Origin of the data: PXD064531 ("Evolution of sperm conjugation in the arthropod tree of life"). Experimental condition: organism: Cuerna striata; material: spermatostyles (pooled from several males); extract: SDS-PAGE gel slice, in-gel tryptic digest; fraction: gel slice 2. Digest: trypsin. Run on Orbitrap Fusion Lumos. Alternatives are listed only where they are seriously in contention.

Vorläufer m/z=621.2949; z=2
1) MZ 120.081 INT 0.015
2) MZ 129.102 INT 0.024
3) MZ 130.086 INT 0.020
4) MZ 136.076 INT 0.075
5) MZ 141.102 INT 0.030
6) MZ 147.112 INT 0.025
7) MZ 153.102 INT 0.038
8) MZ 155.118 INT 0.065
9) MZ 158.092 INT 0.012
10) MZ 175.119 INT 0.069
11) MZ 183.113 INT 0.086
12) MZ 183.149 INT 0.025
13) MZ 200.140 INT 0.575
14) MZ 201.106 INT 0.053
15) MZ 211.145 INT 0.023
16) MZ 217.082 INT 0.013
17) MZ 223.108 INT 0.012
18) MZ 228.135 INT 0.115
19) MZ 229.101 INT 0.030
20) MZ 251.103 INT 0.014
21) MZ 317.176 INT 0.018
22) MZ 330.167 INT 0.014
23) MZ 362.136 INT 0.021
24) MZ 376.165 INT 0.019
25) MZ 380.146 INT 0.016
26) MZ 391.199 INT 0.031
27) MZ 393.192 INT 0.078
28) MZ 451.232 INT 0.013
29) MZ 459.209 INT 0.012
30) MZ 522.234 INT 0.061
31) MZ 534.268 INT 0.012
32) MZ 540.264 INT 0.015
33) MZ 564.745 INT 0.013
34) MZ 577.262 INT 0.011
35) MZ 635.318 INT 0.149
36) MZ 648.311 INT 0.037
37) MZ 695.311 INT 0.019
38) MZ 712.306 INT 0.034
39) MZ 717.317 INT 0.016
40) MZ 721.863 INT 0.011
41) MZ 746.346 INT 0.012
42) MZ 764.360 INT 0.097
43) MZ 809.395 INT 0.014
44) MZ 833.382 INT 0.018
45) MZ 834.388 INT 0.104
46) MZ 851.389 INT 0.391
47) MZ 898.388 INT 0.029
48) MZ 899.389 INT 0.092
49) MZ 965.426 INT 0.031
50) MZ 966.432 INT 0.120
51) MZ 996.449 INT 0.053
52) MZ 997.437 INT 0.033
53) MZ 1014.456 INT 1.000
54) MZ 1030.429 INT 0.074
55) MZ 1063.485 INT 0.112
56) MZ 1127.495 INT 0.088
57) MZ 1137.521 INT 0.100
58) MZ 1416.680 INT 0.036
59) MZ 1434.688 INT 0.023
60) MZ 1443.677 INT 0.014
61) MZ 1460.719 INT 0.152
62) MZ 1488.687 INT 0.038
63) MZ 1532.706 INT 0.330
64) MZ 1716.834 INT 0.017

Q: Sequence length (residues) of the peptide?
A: Residue count: 10.

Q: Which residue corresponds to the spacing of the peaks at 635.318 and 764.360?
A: The separation is 129.042, consistent with glutamate (E) at residue mass 129.043.

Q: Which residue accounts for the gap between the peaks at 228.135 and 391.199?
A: The gap comes to 163.064. The residue that fits is tyrosine (Y), residue mass 163.063.

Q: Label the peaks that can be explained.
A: y1 at 175.119; y3 at 393.192; y4 at 522.234; y5 at 635.318; y6 at 764.360; y7 at 851.389; y8 at 1014.456; b2 at 228.135; b3 at 391.199; y1-NH3 at 158.092; y3-NH3 at 376.165; y6-H2O at 746.346; y7-H2O at 833.382; y8-H2O at 996.449; y8-NH3 at 997.437; a2 at 200.140; int. SE at 217.082; int. YS-CO at 223.108; int. YS at 251.103; int. SEL at 330.167; int. YSE-H2O at 362.136; int. YSE at 380.146; int. SELE at 459.209; Y immonium at 136.076

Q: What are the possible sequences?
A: NIYSELESMR, probability 99%

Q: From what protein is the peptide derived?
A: Uncharacterized protein (g.25278, A0A1B6GQI8, Cuerna arida), residues 253 to 262; number of other genes with the same peptide: 1.

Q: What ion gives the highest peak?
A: That peak, m/z 1014.456, is y8: the last 8 residues (YSELESMR), charge 1+.

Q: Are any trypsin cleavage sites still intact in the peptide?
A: None present.